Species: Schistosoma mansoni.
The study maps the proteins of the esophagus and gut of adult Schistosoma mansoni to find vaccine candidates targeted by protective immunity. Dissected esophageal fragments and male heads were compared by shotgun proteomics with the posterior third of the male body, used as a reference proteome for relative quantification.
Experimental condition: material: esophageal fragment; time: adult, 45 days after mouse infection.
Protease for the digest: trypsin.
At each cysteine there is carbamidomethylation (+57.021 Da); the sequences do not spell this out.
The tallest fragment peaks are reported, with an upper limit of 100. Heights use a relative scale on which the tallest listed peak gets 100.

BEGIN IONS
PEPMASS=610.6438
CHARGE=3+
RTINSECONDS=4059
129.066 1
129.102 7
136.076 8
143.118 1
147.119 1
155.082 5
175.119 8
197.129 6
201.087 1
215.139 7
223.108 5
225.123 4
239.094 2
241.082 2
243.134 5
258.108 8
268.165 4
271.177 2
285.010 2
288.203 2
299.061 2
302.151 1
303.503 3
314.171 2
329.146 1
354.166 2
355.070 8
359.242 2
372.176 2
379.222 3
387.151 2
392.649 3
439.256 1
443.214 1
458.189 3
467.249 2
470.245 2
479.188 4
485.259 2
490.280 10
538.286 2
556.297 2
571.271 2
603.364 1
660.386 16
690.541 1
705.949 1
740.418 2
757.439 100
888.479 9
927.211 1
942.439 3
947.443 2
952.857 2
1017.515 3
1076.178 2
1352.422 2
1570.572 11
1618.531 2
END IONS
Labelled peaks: 757.439 [y_7+]; 660.386 [y_6+]; 490.280 [y_4+]; 888.479 [y_8+]; 258.108 [EQ internal]; 175.119 [y_1+]; 215.139 [a_2+]; 155.082 [PG internal]; 243.134 [b_2+]; 225.123 [b_2-H2O+]; 268.165 [PGL internal]; 942.439 [b_8+]; 379.222 [y_7++]; 1017.515 [y_9+]; 458.189 [AEQE internal]; 467.249 [b_4-H2O+]; 288.203 [y_2+]; 556.297 [b_5+]; 372.176 [b_3+]; 354.166 [b_3-H2O+]; 271.177 [y_2-NH3+]; 359.242 [y_3+]; 314.171 [EIA internal]; 485.259 [b_4+]; 470.245 [PGLMA internal]; 387.151 [EQE internal]; 740.418 [y_7-NH3+]; 538.286 [b_5-H2O+]; 443.214 [EIAE internal]; 201.087 [AE internal]; 603.364 [y_5+]; 329.146 [AEQ internal]; 302.151 [GLM internal]
ID: EIEIAEQEMPGLMALR, very high, 99%
Molecular formula: C78H132N20O26S2; Monoisotopic mass: 1828.9063 Da; Precursor mass error: +1.8 ppm; Matched intensity: 73%; Bond coverage: 13 of 15; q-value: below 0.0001; Precursor neutral mass: 1828.910 Da